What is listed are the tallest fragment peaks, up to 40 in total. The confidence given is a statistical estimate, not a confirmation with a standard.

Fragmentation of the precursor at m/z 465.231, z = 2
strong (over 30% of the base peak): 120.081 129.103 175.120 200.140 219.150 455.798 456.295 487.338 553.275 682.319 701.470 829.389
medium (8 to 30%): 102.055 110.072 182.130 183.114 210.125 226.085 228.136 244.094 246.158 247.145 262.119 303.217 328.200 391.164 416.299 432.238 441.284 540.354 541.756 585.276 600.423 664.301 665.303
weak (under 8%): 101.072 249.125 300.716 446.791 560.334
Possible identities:
1) (pyro)-QEEKWAR, probability 0.85
2) VFENTYR with an M+1 precursor, probability 0.10
The evidence is split between these peptides.
Mods: cyclisation to pyroglutamate on the N-terminus; Theoretical neutral mass: 928.4403 Da; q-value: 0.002; Source protein: succinate dehydrogenase (DEACI_2530, A0A8S0X5Q6); Protein positions: 429-435; Taxon: Acididesulfobacillus acetoxydans; Observed mass: 928.447 Da; Order taken from the database: Q1-E3
What each peak is (top candidate): imm. Q 101.072 | imm. E 102.055 | y1 175.120 | y2 246.158 | y3 432.238 | y4 560.334
Another precursor seems to contribute: QVTLAIKR (2+), giving b2 228.136 | y2 303.217 | y3 416.299 | y4 487.338 | y5 600.423 | y6 701.470

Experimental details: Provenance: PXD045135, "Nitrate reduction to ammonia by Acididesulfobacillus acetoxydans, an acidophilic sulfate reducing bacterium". Sample species: Acididesulfobacillus acetoxydans. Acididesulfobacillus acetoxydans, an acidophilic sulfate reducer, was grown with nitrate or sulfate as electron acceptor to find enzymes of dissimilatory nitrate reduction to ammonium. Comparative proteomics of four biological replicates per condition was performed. Recorded for this sample: strain: DSM 29876; material: cells; medium: anoxic basal medium with glycerol and yeast extract; time: mid-exponential phase; treatment: sulfate as electron acceptor (20 mM sulfate). Digestion enzyme: trypsin. Acquisition: HCD on Orbitrap Exploris 480.